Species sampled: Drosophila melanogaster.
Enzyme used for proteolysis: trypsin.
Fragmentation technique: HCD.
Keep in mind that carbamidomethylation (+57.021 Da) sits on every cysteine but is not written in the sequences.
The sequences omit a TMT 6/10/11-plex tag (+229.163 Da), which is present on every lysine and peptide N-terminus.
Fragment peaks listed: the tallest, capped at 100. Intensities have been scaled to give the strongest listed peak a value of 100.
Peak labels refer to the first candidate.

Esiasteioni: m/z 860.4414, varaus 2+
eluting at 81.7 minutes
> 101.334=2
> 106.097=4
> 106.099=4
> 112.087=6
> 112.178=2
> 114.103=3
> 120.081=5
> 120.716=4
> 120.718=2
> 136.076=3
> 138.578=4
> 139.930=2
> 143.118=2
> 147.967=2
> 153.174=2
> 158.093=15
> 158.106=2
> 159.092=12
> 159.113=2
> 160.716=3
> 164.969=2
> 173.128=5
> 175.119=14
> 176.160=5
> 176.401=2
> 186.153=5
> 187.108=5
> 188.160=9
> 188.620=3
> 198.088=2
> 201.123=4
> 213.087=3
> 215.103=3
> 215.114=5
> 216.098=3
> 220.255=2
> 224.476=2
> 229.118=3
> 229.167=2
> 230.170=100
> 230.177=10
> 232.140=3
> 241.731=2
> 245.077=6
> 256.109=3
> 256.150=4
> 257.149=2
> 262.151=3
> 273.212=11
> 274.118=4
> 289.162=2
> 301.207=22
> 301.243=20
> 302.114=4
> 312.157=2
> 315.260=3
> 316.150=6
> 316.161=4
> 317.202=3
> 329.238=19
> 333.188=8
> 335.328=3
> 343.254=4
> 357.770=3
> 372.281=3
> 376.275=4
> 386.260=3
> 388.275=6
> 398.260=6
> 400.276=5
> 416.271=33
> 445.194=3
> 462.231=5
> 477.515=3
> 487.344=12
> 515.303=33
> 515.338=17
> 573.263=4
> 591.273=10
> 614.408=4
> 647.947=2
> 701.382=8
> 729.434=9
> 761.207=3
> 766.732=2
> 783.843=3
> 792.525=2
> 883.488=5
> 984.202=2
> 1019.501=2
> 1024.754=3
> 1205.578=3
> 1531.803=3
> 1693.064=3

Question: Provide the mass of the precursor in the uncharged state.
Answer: Take the m/z, subtract 1.00728, multiply what remains by 2, and you get 1718.868 Da.

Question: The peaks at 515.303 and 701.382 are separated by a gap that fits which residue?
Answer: Between the peaks lies a gap of 186.079, matching tryptophan (W), for which the residue mass is 186.079.

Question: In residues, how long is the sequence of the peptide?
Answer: Residue count: 13.

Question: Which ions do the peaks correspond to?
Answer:
175.119 y1
232.140 y2
333.188 y3
462.231 y4
591.273 y5
1019.501 y9
1205.578 y10
301.207 b1
400.276 b2
515.303 b3
701.382 b4
158.093 y1-NH3
215.114 y2-NH3
316.161 y3-NH3
573.263 y5-H2O
445.194 y8-NH3++
883.488 b6-H2O
273.212 a1
372.281 a2
316.150 internal-SLD
112.087 immonium R-NH3
159.092 immonium W
230.170 tag ion

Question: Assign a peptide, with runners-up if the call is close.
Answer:
#1 AVDWISLDEETGR (confidence 0.99)

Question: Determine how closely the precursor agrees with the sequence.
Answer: Taking 860.4412 as the calculated m/z, the error equals +0.2 ppm.

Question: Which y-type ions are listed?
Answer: y1, y2, y3, y4, y5, y9 and y10.

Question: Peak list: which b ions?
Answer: b1, b2, b3 and b4.